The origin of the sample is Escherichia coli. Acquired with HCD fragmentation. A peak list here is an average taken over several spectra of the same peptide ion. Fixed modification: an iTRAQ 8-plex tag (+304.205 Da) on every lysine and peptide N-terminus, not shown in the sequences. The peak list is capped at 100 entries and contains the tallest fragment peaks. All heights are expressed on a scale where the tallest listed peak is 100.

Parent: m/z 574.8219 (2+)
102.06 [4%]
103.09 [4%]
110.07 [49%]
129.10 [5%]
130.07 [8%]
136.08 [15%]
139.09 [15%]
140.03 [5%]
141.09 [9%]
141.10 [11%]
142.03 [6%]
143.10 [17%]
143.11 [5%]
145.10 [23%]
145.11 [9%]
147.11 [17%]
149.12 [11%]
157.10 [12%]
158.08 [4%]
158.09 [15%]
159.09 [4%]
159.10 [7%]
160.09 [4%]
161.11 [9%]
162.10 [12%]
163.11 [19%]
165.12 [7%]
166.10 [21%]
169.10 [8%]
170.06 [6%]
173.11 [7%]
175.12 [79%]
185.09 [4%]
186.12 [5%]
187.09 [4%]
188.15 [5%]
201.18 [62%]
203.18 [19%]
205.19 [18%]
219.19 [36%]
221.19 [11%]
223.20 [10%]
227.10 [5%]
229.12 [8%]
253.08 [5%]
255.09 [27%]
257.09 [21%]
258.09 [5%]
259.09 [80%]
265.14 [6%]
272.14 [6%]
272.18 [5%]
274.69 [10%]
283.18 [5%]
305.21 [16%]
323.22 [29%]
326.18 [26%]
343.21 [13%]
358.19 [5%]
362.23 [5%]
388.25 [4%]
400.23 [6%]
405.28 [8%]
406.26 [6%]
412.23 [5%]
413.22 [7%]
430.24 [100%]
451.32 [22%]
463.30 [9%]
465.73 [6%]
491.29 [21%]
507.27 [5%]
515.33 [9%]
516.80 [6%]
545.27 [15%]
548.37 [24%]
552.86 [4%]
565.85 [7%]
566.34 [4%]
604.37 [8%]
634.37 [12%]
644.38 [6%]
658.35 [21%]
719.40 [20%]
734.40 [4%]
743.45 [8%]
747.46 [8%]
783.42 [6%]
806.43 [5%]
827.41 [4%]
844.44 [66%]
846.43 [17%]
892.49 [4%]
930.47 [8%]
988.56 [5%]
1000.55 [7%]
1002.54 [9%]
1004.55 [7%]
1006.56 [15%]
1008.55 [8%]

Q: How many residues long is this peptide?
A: 7 residues.

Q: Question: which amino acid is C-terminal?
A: Arginine (R)

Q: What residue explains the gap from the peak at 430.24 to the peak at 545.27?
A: The gap comes to 115.03. The residue that fits is aspartate (D), residue mass 115.03.

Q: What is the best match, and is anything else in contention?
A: {"WIDSPAR": 0.99}

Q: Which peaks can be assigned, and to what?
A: y4 (430.24), y1 (175.12), y3-NH3 (326.18), b1 (491.29), y6 (658.35), b3 (719.40), cleaved tag (305.21), y5 (545.27), y1-NH3 (158.09), y3 (343.21), a1 (463.30), b2 (604.37), y4-NH3 (413.22), y4-H2O (412.23), b4 (806.43), immonium W (159.09)

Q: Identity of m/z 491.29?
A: The ion at m/z 491.29 is b1, corresponding to the first residue (W), charge 1+.

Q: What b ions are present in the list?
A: b1, b2, b3 and b4.

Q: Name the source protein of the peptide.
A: Glutathione S-transferase GstB (gstB, P0ACA7), residues 85 to 91.

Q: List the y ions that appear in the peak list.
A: y1, y3, y4, y5 and y6.